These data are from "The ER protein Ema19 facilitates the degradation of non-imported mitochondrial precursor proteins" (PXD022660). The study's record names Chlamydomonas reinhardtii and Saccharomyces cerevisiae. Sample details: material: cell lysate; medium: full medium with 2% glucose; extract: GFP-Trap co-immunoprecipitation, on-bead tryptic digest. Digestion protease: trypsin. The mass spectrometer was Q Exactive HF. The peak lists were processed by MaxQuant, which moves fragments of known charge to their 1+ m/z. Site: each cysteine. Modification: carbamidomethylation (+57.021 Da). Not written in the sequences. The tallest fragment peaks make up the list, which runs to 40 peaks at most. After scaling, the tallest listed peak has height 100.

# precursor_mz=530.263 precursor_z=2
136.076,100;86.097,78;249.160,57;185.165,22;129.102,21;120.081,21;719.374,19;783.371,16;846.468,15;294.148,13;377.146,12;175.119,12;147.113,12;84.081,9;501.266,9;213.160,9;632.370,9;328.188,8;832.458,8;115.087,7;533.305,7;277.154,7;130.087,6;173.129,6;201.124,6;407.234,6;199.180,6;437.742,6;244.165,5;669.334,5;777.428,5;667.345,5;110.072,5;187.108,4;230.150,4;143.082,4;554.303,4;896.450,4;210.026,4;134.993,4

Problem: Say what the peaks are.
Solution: 136.076 (imm(Y)), 86.097 (imm(L/I)), 249.160 (a2), 129.102 (y1-H2O), 120.081 (imm(F)), 719.374 (y6-CH4SO), 783.371 (y6), 294.148 (y2), 377.146 (int(NDF)), 147.113 (y1), 84.081 (imm(K-NH3)), 832.458 (y7-CH4SO), 277.154 (b2), 130.087 (y1-NH3), 407.234 (y3), 669.334 (y5), 230.150 (y2-CH4SO), 554.303 (y4), 896.450 (y7)

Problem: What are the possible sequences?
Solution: {"YLNDFLM(+15.99)K": "99%"}